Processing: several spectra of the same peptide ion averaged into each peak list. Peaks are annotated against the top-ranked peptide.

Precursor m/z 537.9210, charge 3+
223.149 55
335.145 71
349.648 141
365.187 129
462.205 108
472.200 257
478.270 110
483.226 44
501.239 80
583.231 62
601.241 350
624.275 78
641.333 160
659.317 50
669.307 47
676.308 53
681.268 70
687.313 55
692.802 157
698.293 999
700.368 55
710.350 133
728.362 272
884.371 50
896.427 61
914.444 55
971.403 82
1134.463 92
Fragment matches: y5 at 698.29 | y4 at 601.24 | b6 at 728.36 | y3 at 472.20 | b5 at 641.33 | y10^2 at 692.80 | y5^2 at 349.65 | b6-H2O at 710.35 | b3 at 365.19 | b4 at 478.27 | y10^3 at 462.21 | y8 at 1134.46 | y7 at 971.40 | int(HLYS) at 501.24 | y9^2 at 624.28 | y2 at 335.15 | y5-NH3 at 681.27 | y4-H2O at 583.23 | b7-H2O at 896.43 | a6 at 700.37 | b7 at 914.44 | y6 at 884.37
Candidates, best first:
1. NIHLYSWPEHC(cam)R (0.99)
Modified residues: carbamidomethylation on C11; Monoisotopic mass: 1610.7412 Da; Cleavages seen: 9 of 11; Taxon: Zea mays; Order taken from the database: N1-I2, C11-R12

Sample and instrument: Sampled organism(s): Zea mays. The peptide ions were fragmented by CID.